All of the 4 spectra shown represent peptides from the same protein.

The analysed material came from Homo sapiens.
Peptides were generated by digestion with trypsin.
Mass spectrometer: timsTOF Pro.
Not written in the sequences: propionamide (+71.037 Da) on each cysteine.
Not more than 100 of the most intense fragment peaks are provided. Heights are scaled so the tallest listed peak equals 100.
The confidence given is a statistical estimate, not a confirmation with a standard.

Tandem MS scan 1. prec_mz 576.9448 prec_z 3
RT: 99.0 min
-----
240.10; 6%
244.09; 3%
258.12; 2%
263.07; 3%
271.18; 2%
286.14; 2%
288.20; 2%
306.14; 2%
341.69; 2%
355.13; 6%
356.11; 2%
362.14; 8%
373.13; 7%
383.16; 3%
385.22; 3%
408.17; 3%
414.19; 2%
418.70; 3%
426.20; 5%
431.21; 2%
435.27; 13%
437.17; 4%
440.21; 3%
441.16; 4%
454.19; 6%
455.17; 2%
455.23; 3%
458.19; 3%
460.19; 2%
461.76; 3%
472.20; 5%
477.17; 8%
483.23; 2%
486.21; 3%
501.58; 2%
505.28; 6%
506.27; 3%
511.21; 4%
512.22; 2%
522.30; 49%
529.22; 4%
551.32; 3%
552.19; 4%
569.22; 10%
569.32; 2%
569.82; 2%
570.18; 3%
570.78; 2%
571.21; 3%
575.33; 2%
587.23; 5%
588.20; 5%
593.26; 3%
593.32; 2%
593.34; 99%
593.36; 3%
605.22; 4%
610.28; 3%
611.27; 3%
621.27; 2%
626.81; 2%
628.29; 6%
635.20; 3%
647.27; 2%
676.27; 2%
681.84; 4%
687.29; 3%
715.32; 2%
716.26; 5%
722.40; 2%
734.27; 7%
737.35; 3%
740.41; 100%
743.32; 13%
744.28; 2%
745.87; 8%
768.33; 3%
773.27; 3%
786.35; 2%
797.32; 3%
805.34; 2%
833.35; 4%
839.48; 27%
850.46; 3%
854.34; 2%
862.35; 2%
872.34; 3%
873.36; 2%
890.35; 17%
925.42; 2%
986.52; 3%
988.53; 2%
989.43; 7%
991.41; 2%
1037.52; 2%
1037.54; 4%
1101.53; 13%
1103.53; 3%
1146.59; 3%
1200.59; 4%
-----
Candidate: GVEQDVDM[+15.9949]VFASFIR
Confidence: near certain, 99%
Fragment ions:
288.20	y2
435.27	y3
522.30	y4
593.34	y5
740.41	y6
839.48	y7
986.52	y8
1101.53	y9
1200.59	y10
286.14	b3
414.19	b4
529.22	b5
628.29	b6
743.32	b7
890.35	b8
989.43	b9
271.18	y2-17
505.28	y4-17
575.33	y5-18
722.40	y6-18
1037.54	y9-64
511.21	b5-18
610.28	b6-18
611.27	b6-17
872.34	b8-18
925.42	b9-64
244.09	QD internal
263.07	DM[+15.9949] internal
306.14	FAS internal
362.14	VDM[+15.9949] internal
373.13	EQD internal
458.19	QDVD internal
472.20	VEQD internal
477.17	DVDM[+15.9949] internal

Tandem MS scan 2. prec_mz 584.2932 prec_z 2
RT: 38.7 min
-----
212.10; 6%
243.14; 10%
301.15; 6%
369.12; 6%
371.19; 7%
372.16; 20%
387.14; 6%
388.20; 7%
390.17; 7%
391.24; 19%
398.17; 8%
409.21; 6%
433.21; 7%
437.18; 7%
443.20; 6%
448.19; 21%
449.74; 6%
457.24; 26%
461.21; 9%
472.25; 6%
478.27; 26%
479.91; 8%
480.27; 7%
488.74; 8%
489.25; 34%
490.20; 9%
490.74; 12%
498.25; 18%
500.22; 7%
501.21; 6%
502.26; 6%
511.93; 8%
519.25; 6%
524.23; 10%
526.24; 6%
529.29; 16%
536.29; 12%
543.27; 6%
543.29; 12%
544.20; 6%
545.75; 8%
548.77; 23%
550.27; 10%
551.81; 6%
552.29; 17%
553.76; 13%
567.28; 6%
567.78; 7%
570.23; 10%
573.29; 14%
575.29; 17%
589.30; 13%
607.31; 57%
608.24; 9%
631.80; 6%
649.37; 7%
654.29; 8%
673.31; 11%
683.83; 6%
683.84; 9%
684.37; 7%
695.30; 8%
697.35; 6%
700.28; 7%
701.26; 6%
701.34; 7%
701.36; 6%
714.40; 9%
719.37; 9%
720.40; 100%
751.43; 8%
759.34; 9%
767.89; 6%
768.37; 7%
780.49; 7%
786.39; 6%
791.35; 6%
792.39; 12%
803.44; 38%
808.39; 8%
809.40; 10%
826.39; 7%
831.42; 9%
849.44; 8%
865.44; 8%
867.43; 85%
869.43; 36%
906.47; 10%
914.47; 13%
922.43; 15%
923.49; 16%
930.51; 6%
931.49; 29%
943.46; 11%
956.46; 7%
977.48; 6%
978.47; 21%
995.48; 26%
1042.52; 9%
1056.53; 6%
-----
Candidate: ATQM[+15.9949]LESMIK
Confidence: near certain, 99%
Fragment ions:
391.24	y3
478.27	y4
607.31	y5
720.40	y6
867.43	y7
995.48	y8
498.25	y8^2
548.77	y9^2
301.15	b3
448.19	b4
589.30	y5-18
803.44	y7-64
931.49	y8-64
977.48	y8-18
978.47	y8-17
489.25	y8-18^2
543.27	b5-18
759.34	b7-18
552.29	precursor-64^2
575.29	precursor-18^2
372.16	M[+15.9949]LE-18 internal
390.17	M[+15.9949]LE internal
461.21	LESM internal

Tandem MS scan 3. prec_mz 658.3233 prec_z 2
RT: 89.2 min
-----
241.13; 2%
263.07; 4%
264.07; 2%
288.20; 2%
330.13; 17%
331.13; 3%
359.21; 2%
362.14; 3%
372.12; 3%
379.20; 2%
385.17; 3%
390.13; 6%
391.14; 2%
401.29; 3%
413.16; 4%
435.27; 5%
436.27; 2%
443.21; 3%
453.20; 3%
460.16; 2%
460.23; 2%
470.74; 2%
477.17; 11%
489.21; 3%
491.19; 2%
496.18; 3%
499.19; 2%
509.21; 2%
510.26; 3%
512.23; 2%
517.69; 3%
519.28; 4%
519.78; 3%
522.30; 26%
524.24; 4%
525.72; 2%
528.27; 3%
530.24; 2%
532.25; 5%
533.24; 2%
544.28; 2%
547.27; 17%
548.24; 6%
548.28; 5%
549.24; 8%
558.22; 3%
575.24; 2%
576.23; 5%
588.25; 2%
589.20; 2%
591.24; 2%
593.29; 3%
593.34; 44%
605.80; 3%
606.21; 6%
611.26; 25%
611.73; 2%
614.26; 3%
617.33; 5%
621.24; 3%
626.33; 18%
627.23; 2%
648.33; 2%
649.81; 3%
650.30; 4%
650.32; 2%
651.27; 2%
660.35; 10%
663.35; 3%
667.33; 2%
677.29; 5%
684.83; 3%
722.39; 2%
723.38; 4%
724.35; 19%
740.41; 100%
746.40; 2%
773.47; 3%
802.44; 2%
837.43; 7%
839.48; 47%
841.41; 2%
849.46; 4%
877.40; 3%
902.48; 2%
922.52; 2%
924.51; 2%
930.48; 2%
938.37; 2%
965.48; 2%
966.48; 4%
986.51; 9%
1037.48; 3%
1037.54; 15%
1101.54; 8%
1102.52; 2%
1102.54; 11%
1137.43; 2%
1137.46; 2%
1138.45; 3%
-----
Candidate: DVDM[+15.9949]VFASFIR
Confidence: near certain, 99%
Fragment ions:
288.20	y2
435.27	y3
522.30	y4
593.34	y5
740.41	y6
839.48	y7
986.51	y8
1101.54	y9
330.13	b3
477.17	b4
576.23	b5
722.39	y6-18
723.38	y6-17
1037.54	y9-64
413.16	b4-64
512.23	b5-64
558.22	b5-18
548.24	a5
649.81	precursor-17^2
362.14	VDM[+15.9949] internal
509.21	DM[+15.9949]VF internal
1102.54	y9 M+1

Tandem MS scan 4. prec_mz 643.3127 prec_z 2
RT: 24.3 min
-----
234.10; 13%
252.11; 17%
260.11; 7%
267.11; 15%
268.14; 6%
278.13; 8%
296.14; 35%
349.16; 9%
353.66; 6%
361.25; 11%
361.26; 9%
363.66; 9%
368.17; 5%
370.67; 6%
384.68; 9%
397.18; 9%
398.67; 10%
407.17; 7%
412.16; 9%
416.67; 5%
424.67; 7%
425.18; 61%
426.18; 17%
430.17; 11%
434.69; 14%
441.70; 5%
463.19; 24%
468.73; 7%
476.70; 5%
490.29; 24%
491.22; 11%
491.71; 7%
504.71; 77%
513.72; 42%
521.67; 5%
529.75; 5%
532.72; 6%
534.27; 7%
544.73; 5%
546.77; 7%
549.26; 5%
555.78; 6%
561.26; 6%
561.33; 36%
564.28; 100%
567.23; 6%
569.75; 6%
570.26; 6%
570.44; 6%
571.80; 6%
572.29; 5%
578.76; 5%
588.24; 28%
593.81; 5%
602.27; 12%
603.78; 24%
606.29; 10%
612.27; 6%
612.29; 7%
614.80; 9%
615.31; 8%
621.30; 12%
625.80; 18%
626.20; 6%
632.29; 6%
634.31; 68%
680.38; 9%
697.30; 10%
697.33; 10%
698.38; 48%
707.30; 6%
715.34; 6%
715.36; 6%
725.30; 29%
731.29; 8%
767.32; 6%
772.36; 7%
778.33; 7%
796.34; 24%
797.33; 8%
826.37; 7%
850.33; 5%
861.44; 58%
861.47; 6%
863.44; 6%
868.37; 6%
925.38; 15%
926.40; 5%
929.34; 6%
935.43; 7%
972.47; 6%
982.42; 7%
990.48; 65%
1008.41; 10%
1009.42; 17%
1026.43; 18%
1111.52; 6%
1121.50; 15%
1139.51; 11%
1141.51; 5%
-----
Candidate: GTHEYHAETIK
Confidence: near certain, 99%
Fragment ions:
361.25	y3
490.29	y4
561.33	y5
698.38	y6
861.44	y7
990.48	y8
564.28	y9^2
614.80	y10^2
296.14	b3
425.18	b4
588.24	b5
725.30	b6
796.34	b7
398.67	b7^2
925.38	b8
463.19	b8^2
1026.43	b9
513.72	b9^2
1139.51	b10
570.26	b10^2
680.38	y6-18
606.29	y10-17^2
278.13	b3-18
407.17	b4-18
778.33	b7-18
1008.41	b9-18
504.71	b9-18^2
1121.50	b10-18
561.26	b10-18^2
268.14	a3
397.18	a4
697.30	a6
1111.52	a10
634.31	precursor-18^2

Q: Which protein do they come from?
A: Pyruvate kinase PKM (PKM, P14618).

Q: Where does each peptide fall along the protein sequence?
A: GTHEYHAETIK (79-89), GVEQDVDMVFASFIR (232-246), DVDMVFASFIR (236-246), ATQMLESMIK (327-336).

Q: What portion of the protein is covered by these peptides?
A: 36 of 531 residues; coverage 7%.